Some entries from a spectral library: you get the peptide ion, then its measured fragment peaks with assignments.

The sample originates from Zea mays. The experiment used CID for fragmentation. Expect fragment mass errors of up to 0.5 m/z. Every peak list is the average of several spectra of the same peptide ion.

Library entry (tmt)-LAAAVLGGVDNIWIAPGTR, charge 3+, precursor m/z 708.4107
(371.3 1) / (376.5 2) / (400.3 1) / (412.2 3) = y4-H2O / (413.4 1)
(414.5 1) / (430.3 50) = y4 / (431.3 3) = y4 iso1 / (441.9 1) / (483.4 2)
(490.7 1) / (491.4 3) = b9(2+) / (501.3 47) = y5 / (502.3 4) = y5 iso1 / (556.4 1)
(572.4 1) / (583.5 1) / (605.7 1) / (614.4 14) = y6 / (615.5 3) = y6 iso1
(642.1 1) / (648.7 2) / (655.5 4) = b5 / (662.6 57) = b12(2+) / (663.9 1)
(669.9 2) / (678.5 1) / (741.3 1) / (746.8 2) / (753.5 3)
(755.4 51) = b13(2+) / (768.6 3) = b6 / (782.1 1) / (783.5 1) / (797.8 2)
(799.9 2) / (800.5 17) = y7 / (801.5 2) = y7 iso1 / (803.2 3) = b14-H2O(2+) / (811.8 100) = b14(2+)
(812.5 16) / (813.6 1) / (838.3 2) / (839.2 2) / (847.4 83) = b15(2+)
(848.0 23) / (855.3 1) / (882.6 1) / (913.7 1) / (919.0 1)
(974.8 2) / (975.5 1) / (981.7 2) = b9 / (1323.7 6) = b12 / (1324.8 1) = b12 iso1
Reliability: 99%

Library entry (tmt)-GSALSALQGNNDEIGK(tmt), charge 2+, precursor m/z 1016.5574
(346.4 9) = a2 / (374.1 19) = b2 / (376.3 15) = y1 / (417.2 17) = a3 / (433.4 27) = y2
(434.4 5) = y2 iso1 / (445.3 43) = b3 / (530.4 9) = a4 / (546.4 30) = y3 / (557.4 6)
(558.4 39) = b4 / (559.2 5) = b4 iso1 / (617.4 7) = a5 / (626.2 10) / (627.4 14) = b5-H2O
(644.8 10) / (645.4 51) = b5 / (646.4 8) = b5 iso1 / (657.5 28) = y4-H2O / (670.3 5)
(674.4 6) / (675.5 71) = y4 / (676.4 16) = y4 iso1 / (677.3 5) / (688.6 11) = a6
(698.4 29) = b6-H2O / (716.5 59) = b6 / (717.4 9) = b6 iso1 / (790.4 14) = y5 / (801.7 7) = a7
(811.5 5) = b7-H2O / (829.4 81) = b7 / (830.7 7) / (846.5 14) / (887.5 6) = y6-NH3
(903.5 5) / (904.6 17) = y6 / (928.7 4) / (929.7 10) / (930.7 9)
(937.4 7) / (938.2 7) / (939.9 7) / (942.2 5) / (951.8 5)
(956.7 7) / (957.6 77) = b8 / (958.5 17) = b8 iso1 / (976.4 5) / (983.9 23)
(984.7 19) / (1058.1 14) / (1059.1 5) / (1075.5 100) = y8 / (1076.6 17) = y8 iso1
(1128.8 10) = b10 / (1129.7 6) = b10 iso1 / (1169.5 7) / (1185.8 26) / (1186.7 47)
(1187.6 15) / (1203.6 7) = y9 / (1242.6 7) = b11 / (1243.7 6) = b11 iso1 / (1315.7 6)
(1316.8 30) = y10 / (1317.8 10) = y10 iso1 / (1339.4 5) / (1341.0 9) / (1357.1 18)
(1357.7 70) = b12 / (1358.7 14) = b12 iso1 / (1369.3 5) / (1370.6 6) / (1387.6 22) = y11
(1388.7 12) = y11 iso1 / (1456.7 7) = y12-H2O / (1457.8 9) = y12-NH3 / (1469.8 5) = b13-NH3 / (1474.1 7)
(1474.7 38) = y12 / (1475.8 5) = y12 iso1 / (1485.9 4) / (1486.7 27) = b13 / (1487.9 11) = b13 iso1
(1587.9 7) = y13 / (1599.0 8) / (1599.7 29) = b14 / (1600.7 10) = b14 iso1 / (1640.0 6)
(1656.8 10) = b15 / (1674.7 8) / (1802.9 6) / (1857.0 12) / (1858.9 9)
(1874.2 13) / (1875.1 30) / (1876.2 10) / (1877.1 14) / (1878.3 9)
Reliability: 99%

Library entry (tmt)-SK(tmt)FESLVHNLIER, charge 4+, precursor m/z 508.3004
(175.2 5) = y1 / (237.3 1) / (252.1 6) / (304.2 3) = y2 / (305.5 2)
(338.0 2) / (347.3 1) / (365.4 2) / (382.9 8) / (391.3 15) = y6(2+)
(392.0 10) / (405.9 1) / (411.6 2) / (417.3 14) = y3 / (418.4 3) = y3 iso1
(432.5 3) / (439.3 1) / (440.9 1) / (442.1 1) / (448.4 4)
(454.0 4) / (457.1 3) / (462.1 4) / (463.2 19) = b8(3+) / (464.2 2)
(465.4 1) / (468.5 2) / (475.8 12) = b4(2+) / (476.6 6) / (479.5 2)
(510.6 4) / (519.6 36) = b5(2+) / (520.8 3) / (523.9 3) / (527.9 1)
(528.7 3) / (529.8 2) / (530.4 16) = y4 / (531.5 7) = y4 iso1 / (532.8 3)
(536.4 1) / (538.8 12) = b10(3+) / (539.7 3) / (541.2 3) / (553.0 2)
(553.6 2) / (561.4 8) / (562.1 29) / (563.3 2) / (567.1 11) = b6-H2O(2+)
(568.0 2) / (569.9 2) / (571.1 1) / (575.9 85) = b6(2+) / (576.6 50)
(584.5 2) / (585.7 1) / (596.5 1) / (601.0 2) / (602.4 2)
(603.5 2) / (607.1 1) / (610.8 3) / (611.7 8) / (614.3 2)
(616.4 3) / (617.1 2) / (619.6 11) = b12(3+) / (625.4 100) = b7(2+) / (626.2 65)
(627.4 8) / (628.4 2) / (629.9 1) / (644.4 38) = y5 / (645.4 10) = y5 iso1
(646.6 2) / (655.3 1) / (673.6 1) / (680.2 3) / (682.4 1)
(694.1 7) = b8(2+) / (695.1 2) / (764.4 3) / (765.5 1) / (781.5 11) = y6
(782.6 3) = y6 iso1 / (792.4 2) / (813.4 1)
Reliability: 99%

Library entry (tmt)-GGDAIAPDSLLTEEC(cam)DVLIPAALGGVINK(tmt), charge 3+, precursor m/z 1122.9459
(376.3 9) = y1 / (459.4 5) = b3 / (472.4 3) = y2-H2O / (490.4 10) = y2 / (504.5 3)
(530.5 5) / (531.5 3) / (556.2 4) / (566.3 6) / (585.1 17) = y10(2+)
(586.5 3) = y3-NH3 / (602.9 5) / (603.5 11) = y3 / (615.4 4) = a5 / (634.9 3)
(642.3 11) / (643.2 29) / (644.2 7) / (660.6 3) / (663.6 4)
(702.5 5) = y4 / (714.5 47) = b6 / (715.5 12) = b6 iso1 / (727.6 4) / (728.3 4)
(739.0 11) / (758.8 9) / (759.6 15) = y5 / (760.6 9) = y5 iso1 / (793.7 5)
(797.6 4) / (816.6 17) = y6 / (817.6 7) = y6 iso1 / (832.7 3) / (847.5 6)
(860.5 8) / (917.8 8) / (926.5 3) = b8 / (936.7 3) / (937.6 7) = b16(2+)
(952.5 6) / (955.6 3) / (956.6 3) / (960.7 5) / (978.1 6) = b17-H2O(2+)
(979.0 4) / (986.5 14) / (987.2 25) = b17(2+) / (988.3 6) / (995.8 3)
(1034.9 7) / (1043.4 85) = b18(2+) / (1044.3 37) / (1045.1 7) / (1081.9 7)
(1087.4 14) / (1093.7 3) / (1095.4 3) / (1150.8 7) = y10-H2O / (1151.8 33) = y10-NH3
(1160.6 9) / (1168.1 22) / (1168.9 100) = y10 / (1169.8 11) = y10 iso1 / (1175.7 11)
(1186.5 3) / (1214.6 5) / (1221.9 9) / (1230.5 3) / (1231.9 6)
(1239.9 3) / (1259.8 5) / (1260.6 5) / (1263.5 4) / (1275.8 20)
(1276.5 3) / (1283.2 4) / (1304.4 4) / (1330.2 5) / (1341.0 4)
(1357.8 3) / (1372.1 4) / (1372.8 10) / (1382.6 4) / (1383.2 24)
(1392.5 4) / (1395.0 3) = y12 / (1397.0 5) / (1439.0 13) / (1443.6 18)
(1444.8 6) / (1469.7 27) / (1485.5 20) / (1488.0 5) / (1556.5 3)
(1557.6 7) / (1608.8 5) / (1631.6 5) / (1752.0 3) = y15-NH3 / (1873.7 3)
Reliability: 99%

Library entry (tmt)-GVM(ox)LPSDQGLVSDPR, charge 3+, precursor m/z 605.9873
(272.2 38) = y2 / (282.2 1) / (300.2 2) / (372.0 1) / (376.4 2)
(377.4 2) / (387.2 16) = y3 / (410.2 1) / (415.5 2) / (428.3 3)
(473.4 3) = b7(2+) / (474.3 16) = y4 / (485.4 1) / (490.5 2) / (494.2 1)
(528.4 3) / (531.6 2) / (533.2 4) = b3 / (537.2 5) / (546.8 1)
(547.8 2) / (555.9 2) / (556.9 4) = b9-H2O(2+) / (557.5 2) / (561.8 1)
(565.9 55) = b9(2+) / (573.3 32) = y5 / (574.3 1) = y5 iso1 / (576.9 2) / (579.2 1)
(581.2 1) / (613.3 2) = b10-H2O(2+) / (617.9 1) / (618.5 1) / (622.3 58) = b10(2+)
(622.9 2) / (627.7 1) / (634.4 2) / (646.3 41) = b4 / (647.4 2) = b4 iso1
(653.7 2) / (656.6 1) / (657.8 3) / (662.8 9) = b11-H2O(2+) / (669.2 1)
(671.7 88) = b11(2+) / (672.5 2) / (686.4 5) = y6 / (697.3 7) / (701.5 3)
(706.2 20) / (711.5 2) / (715.2 100) = b12(2+) / (716.0 3) = y13(2+) / (720.6 4)
(741.1 1) / (743.5 12) = y7 or b5 / (754.8 2) / (763.8 17) = b13-H2O(2+) / (766.2 1)
(772.8 40) = b13(2+) / (784.5 3) / (816.7 1) / (821.5 1) / (830.4 1)
(871.5 3) = y8 / (881.4 3) / (899.5 7) / (944.6 1) / (945.5 3) = b7
(986.6 2) / (1073.5 4) / (1112.6 1) / (1130.4 9) = b9 / (1170.7 1)
(1243.6 2) = b10
Reliability: 99%

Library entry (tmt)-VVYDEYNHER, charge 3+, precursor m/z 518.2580
(175.1 13) = y1 / (221.2 7) / (230.2 6) / (245.2 4) / (247.1 3)
(252.2 8) / (261.0 11) / (262.0 2) / (269.6 4) / (278.4 17) = y4(2+)
(279.3 2) / (280.2 2) / (286.3 3) / (301.2 3) / (303.4 4)
(304.2 21) = y2 / (328.3 3) / (329.3 12) = b1 / (330.2 2) / (333.7 3)
(342.1 7) / (345.3 4) / (351.1 21) / (351.8 4) / (359.7 14) = y5(2+)
(360.4 3) / (376.3 3) / (389.2 3) / (397.9 8) / (406.6 34)
(407.4 10) / (415.4 100) = y6-H2O(2+) / (416.4 5) / (418.5 4) / (424.2 24) = y6(2+) or y3-NH3
(424.9 6) / (427.2 4) / (428.3 35) = b2 / (429.3 5) = b2 iso1 / (433.2 3)
(441.2 40) = y3 / (442.2 9) = y3 iso1 / (444.3 2) / (467.7 3) / (473.2 3)
(475.5 4) / (477.7 4) / (481.7 13) = y7(2+) / (482.5 8) / (483.3 2)
(490.8 7) / (491.4 2) / (527.0 3) / (529.0 3) / (538.3 20) = y4-NH3
(539.3 2) = y4-NH3 iso1 / (544.0 3) / (553.3 3) / (555.3 68) = y4 / (556.4 11) = y4 iso1
(558.3 6) / (563.1 3) / (575.5 2) / (587.2 2) / (590.1 2)
(591.3 24) = b3 / (592.3 4) = b3 iso1 / (593.6 4) / (603.5 3) / (608.3 3)
(611.6 3) / (612.9 3) = y9(2+) / (616.5 5) / (625.5 10) = b8(2+) / (671.7 2)
(673.4 2) / (681.2 4) / (689.8 9) = b9(2+) / (690.4 15) / (698.7 8)
(699.6 3) / (701.3 6) / (706.3 99) = b4 / (707.5 27) = b4 iso1 / (718.4 29) = y5
(719.4 9) = y5 iso1 / (807.4 4) / (817.4 4) / (829.4 3) / (830.3 3)
(831.4 2) / (834.8 5) / (835.5 48) = b5 / (836.4 17) = b5 iso1 / (847.5 6)
(962.5 5) = y7 / (998.5 6) = b6 / (999.6 2) = b6 iso1 / (1112.6 7) = b7 / (1113.7 4) = b7 iso1
Reliability: 99%